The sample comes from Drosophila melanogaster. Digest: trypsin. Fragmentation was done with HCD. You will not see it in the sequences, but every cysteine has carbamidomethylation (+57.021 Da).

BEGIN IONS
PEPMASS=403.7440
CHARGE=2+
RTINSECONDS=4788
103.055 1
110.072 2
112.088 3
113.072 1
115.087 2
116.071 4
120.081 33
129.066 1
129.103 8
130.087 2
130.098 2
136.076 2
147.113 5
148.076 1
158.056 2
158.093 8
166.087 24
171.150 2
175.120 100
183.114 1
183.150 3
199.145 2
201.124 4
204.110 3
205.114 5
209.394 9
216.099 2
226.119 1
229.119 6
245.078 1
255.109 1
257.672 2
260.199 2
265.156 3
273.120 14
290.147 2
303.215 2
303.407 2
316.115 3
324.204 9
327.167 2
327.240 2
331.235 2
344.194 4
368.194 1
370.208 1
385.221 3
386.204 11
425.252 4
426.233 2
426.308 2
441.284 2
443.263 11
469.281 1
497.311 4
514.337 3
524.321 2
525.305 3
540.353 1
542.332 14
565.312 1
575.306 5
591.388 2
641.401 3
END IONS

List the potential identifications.
TNKVVVF (very likely)

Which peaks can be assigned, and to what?
imm(F) at 120.081, y1 at 166.087, b5 at 542.332, b4 at 443.263, b4-H2O at 425.252, b3 at 344.194, y2 at 265.156, b5-NH3 at 525.305, b6 at 641.401, a5 at 514.337, b5-H2O at 524.321, b2 at 216.099, int(KVVV) at 426.308, b3-NH3 at 327.167, int(KVV) at 327.240, int(NKVV) at 441.284, b4-NH3 at 426.233, y5 at 591.388, y1-H2O at 148.076

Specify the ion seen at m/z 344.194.
Peak at m/z 344.194, assigned b3: the first 3 residues (TNK), charge 1+.

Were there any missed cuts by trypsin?
The count is 1, after K3.

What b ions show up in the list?
b2, b3, b4, b5 and b6.

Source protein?
Glutaredoxin-related protein 5, mitochondrial (Grx5, Q8SXQ5), residues 50 to 56.